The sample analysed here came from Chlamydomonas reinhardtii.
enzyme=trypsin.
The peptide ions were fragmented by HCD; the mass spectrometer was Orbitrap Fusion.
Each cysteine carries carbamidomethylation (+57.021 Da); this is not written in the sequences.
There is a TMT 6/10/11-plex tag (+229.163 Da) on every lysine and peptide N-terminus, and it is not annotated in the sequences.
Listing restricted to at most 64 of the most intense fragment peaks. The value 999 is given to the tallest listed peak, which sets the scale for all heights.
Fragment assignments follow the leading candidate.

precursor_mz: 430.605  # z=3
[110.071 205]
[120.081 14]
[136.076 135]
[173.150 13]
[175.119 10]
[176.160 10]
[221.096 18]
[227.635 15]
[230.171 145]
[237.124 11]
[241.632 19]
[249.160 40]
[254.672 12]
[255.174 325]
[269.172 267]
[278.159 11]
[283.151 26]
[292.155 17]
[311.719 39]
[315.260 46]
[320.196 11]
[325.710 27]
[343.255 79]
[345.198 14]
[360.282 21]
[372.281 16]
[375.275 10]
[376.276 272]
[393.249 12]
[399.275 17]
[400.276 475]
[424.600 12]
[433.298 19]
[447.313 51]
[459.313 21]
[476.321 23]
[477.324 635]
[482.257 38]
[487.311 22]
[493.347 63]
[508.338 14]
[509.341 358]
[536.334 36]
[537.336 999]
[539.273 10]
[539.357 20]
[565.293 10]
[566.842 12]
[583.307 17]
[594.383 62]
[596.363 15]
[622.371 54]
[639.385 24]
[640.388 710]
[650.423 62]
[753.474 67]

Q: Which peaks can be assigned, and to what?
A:
376.276: y1 +K
477.324: y2 +T
640.388: y3 +Y
753.474: y4 +I
343.255: b1 +L
400.276: b2 +G
537.336: b3 +H
269.172: b3++
650.423: b4 +I
459.313: y2-H2O
622.371: y3-H2O
315.260: a1
372.281: a2
509.341: a3
424.600: precursor-H2O+++
110.071: immonium H
136.076: immonium Y
230.171: intact tag

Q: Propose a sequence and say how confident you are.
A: {"LGHIYTK": "confident"}

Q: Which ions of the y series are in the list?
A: y1, y2, y3 and y4.

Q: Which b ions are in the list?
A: b1, b2, b3 and b4.

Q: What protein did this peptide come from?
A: Ferroxidase-like protein (FOX1, Q8LL91), residues 479 to 485.

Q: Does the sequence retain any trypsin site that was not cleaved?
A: The peptide contains none.